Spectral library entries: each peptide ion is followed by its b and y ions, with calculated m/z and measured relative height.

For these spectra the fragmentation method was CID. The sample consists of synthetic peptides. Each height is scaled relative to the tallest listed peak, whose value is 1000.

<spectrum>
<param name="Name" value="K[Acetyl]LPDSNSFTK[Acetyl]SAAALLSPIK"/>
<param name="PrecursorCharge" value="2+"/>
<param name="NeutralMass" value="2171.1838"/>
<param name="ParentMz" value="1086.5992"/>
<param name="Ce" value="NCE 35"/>
<mz>357.250 444.282 557.366 670.450 741.487 812.524 883.561 931.452 945.004 970.593 1001.546 1032.500 1140.699 1202.605 1241.746 1388.815 1431.711 1475.847 1502.749 1589.890 1615.833 1676.922 1728.917 1815.949 1889.001</mz>
<i>20 50 30 40 40 40 40 10 1000 100 30 10 40 20 80 50 10 60 20 30 20 30 30 20 120</i>
<assignment>"y3" "y4" "y5" "y6" "y7" "y8" "y9" "b8" "y18 2+" "y10" "y19 2+" "b9" "y11" "b10" "y12" "y13" "b13" "y14" "b14" "y15" "b15" "y16" "b16" "b17" "y18"</assignment>
</spectrum>

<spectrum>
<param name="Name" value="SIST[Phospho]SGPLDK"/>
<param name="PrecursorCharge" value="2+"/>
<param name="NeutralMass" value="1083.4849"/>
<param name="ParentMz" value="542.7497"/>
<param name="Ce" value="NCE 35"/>
<mz>201.123 262.140 288.155 375.224 442.692 469.169 472.277 499.234 529.298 556.201 613.223 616.330 710.276 797.344 823.360 884.376 938.387</mz>
<i>210 80 60 10 160 30 130 50 300 30 20 100 10 60 20 1000 60</i>
<assignment>"b2" "y2" "b3" "y3" "y8 2+" "b4" "y4" "y9 2+" "y5" "b5" "b6" "y6" "b7" "y7" "b8" "y8" "b9"</assignment>
</spectrum>

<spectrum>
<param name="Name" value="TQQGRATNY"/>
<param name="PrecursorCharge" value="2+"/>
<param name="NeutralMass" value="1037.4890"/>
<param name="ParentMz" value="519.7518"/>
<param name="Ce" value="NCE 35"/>
<mz>182.081 230.114 296.124 358.172 372.193 397.172 415.194 429.215 468.209 571.295 624.310 642.332 681.331 743.379 809.390 857.422</mz>
<i>156 622 244 133 67 222 67 800 89 178 67 156 578 355 1000 111</i>
<assignment>"y1" "b2" "y2" "b3" "b7 2+" "y3" "b4" "b8 2+" "y4" "b5" "y5" "b6" "y6" "b7" "y7" "b8"</assignment>
</spectrum>

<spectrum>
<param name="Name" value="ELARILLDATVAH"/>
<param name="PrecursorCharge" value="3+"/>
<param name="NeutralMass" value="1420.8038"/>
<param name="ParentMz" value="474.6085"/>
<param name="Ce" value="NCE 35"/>
<mz>156.077 214.119 227.114 243.134 249.637 307.151 326.182 348.724 363.693 405.266 420.235 427.230 462.779 498.267 548.822 554.827 583.356 590.346 598.356 613.294 633.874 646.888 696.440 726.378</mz>
<i>20 20 40 20 30 90 180 80 250 90 40 370 1000 270 60 40 10 100 40 710 10 20 20 420</i>
<assignment>"y1" "y4 2+" "y2" "b2" "y5 2+" "y6 2+" "y3" "b6 2+" "y7 2+" "b7 2+" "y8 2+" "y4" "b8 2+" "y5" "b10 2+" "y10 2+" "b5" "y11 2+" "b11 2+" "y6" "b12 2+" "y12 2+" "b6" "y7"</assignment>
</spectrum>

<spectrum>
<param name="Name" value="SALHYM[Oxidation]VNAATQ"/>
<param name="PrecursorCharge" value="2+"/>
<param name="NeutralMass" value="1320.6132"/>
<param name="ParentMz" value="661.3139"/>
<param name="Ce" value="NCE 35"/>
<mz>248.124 319.161 360.163 390.198 409.219 466.718 502.237 504.241 537.755 572.283 582.279 588.279 603.310 617.798 719.318 750.345 818.387 913.408 932.429 1003.467 1050.467 1074.504 1175.551</mz>
<i>340 90 40 50 40 10 60 120 160 40 30 800 80 20 100 20 200 30 180 340 20 1000 670</i>
<assignment>"y2" "y3" "b6 2+" "y4" "b4" "b8 2+" "b9 2+" "y5" "b10 2+" "b5" "y10 2+" "b11 2+" "y6" "y11 2+" "b6" "y7" "b7" "y8" "b8" "b9" "y9" "b10" "b11"</assignment>
</spectrum>

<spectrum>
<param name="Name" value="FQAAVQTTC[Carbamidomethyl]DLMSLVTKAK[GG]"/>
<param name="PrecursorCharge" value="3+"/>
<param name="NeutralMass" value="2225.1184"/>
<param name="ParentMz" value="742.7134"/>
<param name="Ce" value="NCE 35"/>
<mz>230.648 261.156 276.134 281.171 332.193 347.171 387.248 418.208 430.764 460.288 496.284 517.277 552.826 561.336 610.339 645.336 660.404 690.355 746.383 773.488 791.402 847.431 855.432 860.520 904.966 940.484 947.974 976.003 983.492 991.560 1007.461 1040.032 1104.645 1122.488 1219.672 1235.573 1366.613 1453.645 1665.797</mz>
<i>20 180 340 10 220 170 20 130 40 310 90 270 70 820 100 240 920 70 20 270 280 190 530 420 320 240 60 1000 230 270 120 80 20 100 30 140 30 20 10</i>
<assignment>"y3 2+" "y1" "b2" "y4 2+" "y2" "b3" "y6 2+" "b4" "y7 2+" "y3" "y8 2+" "b5" "y9 2+" "y4" "y10 2+" "b6" "y5" "y11 2+" "b7" "y6" "y13 2+" "b8" "y14 2+" "y7" "y15 2+" "y16 2+" "b17 2+" "y17 2+" "b18 2+" "y8" "b9" "y18 2+" "y9" "b10" "y10" "b11" "b12" "b13" "b15"</assignment>
</spectrum>

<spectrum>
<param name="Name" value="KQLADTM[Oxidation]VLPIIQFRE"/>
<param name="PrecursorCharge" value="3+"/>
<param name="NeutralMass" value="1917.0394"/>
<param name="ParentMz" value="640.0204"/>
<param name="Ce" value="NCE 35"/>
<mz>226.119 304.162 346.690 370.245 403.232 441.282 451.230 452.234 508.776 556.309 557.302 579.289 613.844 631.352 670.386 681.876 692.373 734.416 774.908 804.392 805.457 807.950 831.450 886.000 895.479 902.509 903.460 1015.594 1016.544</mz>
<i>20 20 10 10 20 20 490 450 650 40 70 110 160 60 120 10 120 90 40 60 50 40 10 290 30 1000 650 20 230</i>
<assignment>"y3 2+" "y2" "y5 2+" "b3" "y6 2+" "b4" "y3" "b8 2+" "b9 2+" "b5" "b10 2+" "y4" "b11 2+" "y10 2+" "b12 2+" "y11 2+" "y5" "b13 2+" "y13 2+" "b7" "y6" "b14 2+" "y14 2+" "b15 2+" "y15 2+" "y7" "b8" "y8" "b9"</assignment>
</spectrum>

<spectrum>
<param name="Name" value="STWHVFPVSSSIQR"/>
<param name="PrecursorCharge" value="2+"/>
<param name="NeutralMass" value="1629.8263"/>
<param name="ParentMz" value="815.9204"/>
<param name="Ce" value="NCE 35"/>
<mz>428.211 503.294 510.777 512.225 590.326 611.294 628.841 677.358 721.881 758.362 772.404 776.426 855.415 873.479 954.483 1020.547 1041.515 1119.616 1256.675 1456.722</mz>
<i>10 40 40 180 30 460 180 80 170 320 50 30 20 730 30 1000 10 270 40 20</i>
<assignment>"b7 2+" "y4" "y9 2+" "b4" "y5" "b5" "y11 2+" "y6" "y12 2+" "b6" "y13 2+" "y7" "b7" "y8" "b8" "y9" "b9" "y10" "y11" "b13"</assignment>
</spectrum>

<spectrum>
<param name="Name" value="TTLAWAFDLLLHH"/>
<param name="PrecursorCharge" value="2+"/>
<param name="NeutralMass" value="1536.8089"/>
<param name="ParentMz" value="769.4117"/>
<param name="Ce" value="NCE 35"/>
<mz>293.136 316.187 387.224 406.220 483.264 519.304 573.303 576.303 611.822 632.388 644.340 668.364 691.877 718.888 747.415 791.409 894.483 906.436 965.520 1019.520 1132.604 1151.600 1222.637 1245.688 1335.721 1382.747</mz>
<i>40 50 100 120 20 170 80 160 240 230 90 430 10 50 320 30 820 80 1000 70 60 740 200 30 50 150</i>
<assignment>"y2" "b3" "b4" "y3" "y8 2+" "y4" "b5" "y9 2+" "y10 2+" "y5" "b6" "y11 2+" "b12 2+" "y12 2+" "y6" "b7" "y7" "b8" "y8" "b9" "b10" "y9" "y10" "b11" "y11" "b12"</assignment>
</spectrum>

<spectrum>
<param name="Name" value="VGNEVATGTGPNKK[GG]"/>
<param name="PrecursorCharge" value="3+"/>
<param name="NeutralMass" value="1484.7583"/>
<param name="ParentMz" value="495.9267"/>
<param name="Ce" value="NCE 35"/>
<mz>157.097 261.156 271.140 300.677 329.188 379.711 389.251 400.183 408.222 458.746 499.251 503.294 543.799 570.288 600.346 608.320 613.312 657.368 665.341 671.336 693.852 728.357 758.416 815.437 829.405 886.427 916.485 987.522</mz>
<i>70 100 80 520 420 200 60 320 320 700 50 40 350 130 900 1000 20 470 570 50 530 80 60 70 40 20 20 10</i>
<assignment>"b2" "y1" "b3" "y4 2+" "y5 2+" "y6 2+" "y2" "b4" "y7 2+" "y8 2+" "b5" "y3" "y10 2+" "b6" "y4" "y11 2+" "b13 2+" "y5" "y12 2+" "b7" "y13 2+" "b8" "y6" "y7" "b9" "b10" "y8" "y9"</assignment>
</spectrum>

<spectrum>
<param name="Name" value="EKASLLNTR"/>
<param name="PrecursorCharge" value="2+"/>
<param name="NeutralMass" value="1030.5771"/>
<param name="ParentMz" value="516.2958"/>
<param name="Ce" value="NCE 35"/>
<mz>175.119 258.145 276.167 329.182 352.208 378.716 387.727 390.210 416.214 451.775 503.294 529.298 616.378 642.382 703.410 756.425 774.447 857.473</mz>
<i>100 90 120 170 10 10 10 340 60 390 480 30 280 30 570 30 1000 80</i>
<assignment>"y1" "b2" "y2" "b3" "y6 2+" "b7 2+" "y7 2+" "y3" "b4" "y8 2+" "y4" "b5" "y5" "b6" "y6" "b7" "y7" "b8"</assignment>
</spectrum>

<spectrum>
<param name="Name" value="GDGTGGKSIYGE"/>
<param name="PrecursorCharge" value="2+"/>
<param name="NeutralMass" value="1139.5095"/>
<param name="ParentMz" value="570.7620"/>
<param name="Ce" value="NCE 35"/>
<mz>173.056 205.082 230.077 287.135 330.651 331.125 348.682 368.145 377.193 387.193 388.146 405.703 445.168 456.227 468.725 481.229 484.738 497.235 542.251 660.295 696.356 753.378 773.379 810.399 911.447 936.442 968.468 993.464</mz>
<i>20 310 30 40 20 170 10 640 20 30 80 100 80 120 80 110 240 250 130 80 130 330 1000 960 70 960 70 280</i>
<assignment>"b2" "y2" "b3" "b7 2+" "b8 2+" "b4" "y6 2+" "y3" "y7 2+" "b9 2+" "b5" "y8 2+" "b6" "y9 2+" "b10 2+" "y4" "y10 2+" "b11 2+" "y11 2+" "b8" "y6" "y7" "b9" "y8" "y9" "b10" "y10" "b11"</assignment>
</spectrum>